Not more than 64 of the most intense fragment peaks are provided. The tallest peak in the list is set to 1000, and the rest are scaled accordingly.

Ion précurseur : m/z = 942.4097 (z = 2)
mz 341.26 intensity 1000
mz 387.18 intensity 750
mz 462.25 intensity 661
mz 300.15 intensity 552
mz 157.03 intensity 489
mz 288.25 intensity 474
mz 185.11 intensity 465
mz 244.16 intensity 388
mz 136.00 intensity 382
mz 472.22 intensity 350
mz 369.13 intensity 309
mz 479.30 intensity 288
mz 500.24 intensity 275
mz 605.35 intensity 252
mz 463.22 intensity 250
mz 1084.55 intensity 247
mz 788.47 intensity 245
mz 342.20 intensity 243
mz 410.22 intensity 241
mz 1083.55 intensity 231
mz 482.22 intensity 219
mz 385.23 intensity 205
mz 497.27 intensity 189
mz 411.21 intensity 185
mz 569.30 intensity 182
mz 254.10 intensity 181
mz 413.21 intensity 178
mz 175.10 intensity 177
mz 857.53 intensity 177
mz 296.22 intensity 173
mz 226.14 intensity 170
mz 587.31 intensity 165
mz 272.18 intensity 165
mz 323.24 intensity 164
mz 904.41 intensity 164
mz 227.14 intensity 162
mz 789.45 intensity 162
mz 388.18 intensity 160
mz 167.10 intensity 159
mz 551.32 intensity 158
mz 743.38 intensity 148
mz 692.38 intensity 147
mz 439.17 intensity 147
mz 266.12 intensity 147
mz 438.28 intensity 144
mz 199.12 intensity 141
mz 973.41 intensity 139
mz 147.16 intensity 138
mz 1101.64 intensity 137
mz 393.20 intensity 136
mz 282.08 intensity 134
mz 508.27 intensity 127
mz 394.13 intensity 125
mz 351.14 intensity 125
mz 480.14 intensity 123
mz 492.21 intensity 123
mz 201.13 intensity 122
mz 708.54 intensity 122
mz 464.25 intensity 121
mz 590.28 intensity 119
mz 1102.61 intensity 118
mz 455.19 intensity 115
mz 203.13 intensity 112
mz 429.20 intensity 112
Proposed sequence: SPSDLSPES[+79.9663]PVLSS[+79.9663]PPK
Assignment confidence: 0.90
Other possibilities: SPSDLS[+79.9663]PESPVLSS[+79.9663]PPK (prob. 0.05)
Modified residues: phosphorylation on S9 and phosphorylation on S14
Chemical formula: C75H124N18O34P2
Calculated mass: 1882.8003 Da
Precursor error: +2.4 ppm
Explained intensity: 45%
Bonds covered: 9 of 16
Source protein: Stathmin-3 (Stmn3, O70166)
Location: 60-76
Organism: Mus musculus
Order not fixed by the main ion series: S1-P2, P7-S9, P10-S13
Peak assignments for the first candidate: y1 (147.16) | y3 (341.26) | y4 (508.27) | y8 (904.41) | b2 (185.11) | b3 (272.18) | b4 (387.18) | b5 (500.24) | b6 (587.31) | y2-H2O (226.14) | y3-H2O (323.24) | y4-H3PO4 (410.22) | y5-H3PO4 (497.27) | y9-H3PO4 (973.41) | b2-H2O (167.10) | b3-H2O (254.10) | b4-H2O (369.13) | b5-H2O (482.22) | b6-H2O (569.30) | a2 (157.03) | a5 (472.22) | y2 or a3 (244.16) | b4 M+1 (388.18)

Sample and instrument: Source organism: Mus musculus. Mass spectrometer: Orbitrap Fusion Lumos. Expect fragment mass errors of up to 0.5 m/z.